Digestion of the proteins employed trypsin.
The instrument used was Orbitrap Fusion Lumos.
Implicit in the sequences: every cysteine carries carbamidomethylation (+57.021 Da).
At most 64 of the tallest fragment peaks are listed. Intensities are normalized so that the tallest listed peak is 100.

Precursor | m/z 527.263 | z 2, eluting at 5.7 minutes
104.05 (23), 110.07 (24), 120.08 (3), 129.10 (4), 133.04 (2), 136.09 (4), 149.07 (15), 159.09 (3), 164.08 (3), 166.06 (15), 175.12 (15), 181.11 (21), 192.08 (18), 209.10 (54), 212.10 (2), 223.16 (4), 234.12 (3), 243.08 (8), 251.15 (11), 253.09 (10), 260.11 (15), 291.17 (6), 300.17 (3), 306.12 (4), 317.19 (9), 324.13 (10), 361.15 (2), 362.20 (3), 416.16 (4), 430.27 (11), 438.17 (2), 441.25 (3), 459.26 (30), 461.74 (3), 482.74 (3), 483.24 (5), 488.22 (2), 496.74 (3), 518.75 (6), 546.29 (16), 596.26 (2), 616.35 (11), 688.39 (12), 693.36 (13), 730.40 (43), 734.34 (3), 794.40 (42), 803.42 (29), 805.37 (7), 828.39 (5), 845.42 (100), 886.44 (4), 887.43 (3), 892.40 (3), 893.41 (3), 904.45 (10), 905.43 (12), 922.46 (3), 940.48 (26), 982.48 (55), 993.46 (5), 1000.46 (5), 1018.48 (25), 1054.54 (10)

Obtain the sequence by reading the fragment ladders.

Precursor: m/z 527.263; charge: 2+; neutral mass: 1052.511 Da.

y series, read from the C-terminus, starting from water plus a proton (19.018):
y1 175.12: +156.10 = R
y3 317.19: +142.07 = perhaps A + A
y4 430.27: +113.08 = L/I
y5 616.35: +186.08 = W
y6 730.40: +114.05 = N
y7 845.42: +115.02 = D
y8 982.48: +137.06 = H
From the last y ion to the intact peptide (MH+): 71.04 = A

Take a proton (1.007) as the start and read the b series from the N-terminus:
b2 209.10: +208.09 = perhaps A + H (order unknown)
b3 324.13: +115.03 = D
b4 438.17: +114.04 = N

That gives AHDNWL[142.07]R; these steps do not settle the rest. Mass does not tell L from I, so L stands for either.

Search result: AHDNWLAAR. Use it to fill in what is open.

142.07 = AA (calculated 142.074)
The whole peptide comes to 1052.515 Da, against 1052.511 measured.

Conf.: 99%
Identified fragments:
175.12 y1
317.19 y3
430.27 y4
616.35 y5
730.40 y6
845.42 y7
982.48 y8
209.10 b2
324.13 b3
438.17 b4
300.17 y3-17
828.39 y7-17
482.74 y8-18^2+
306.12 b3-18
181.11 a2
518.75 precursor-17^2+
253.09 internal-HD
416.16 internal-DNW
110.07 imm(H)
159.09 imm(W)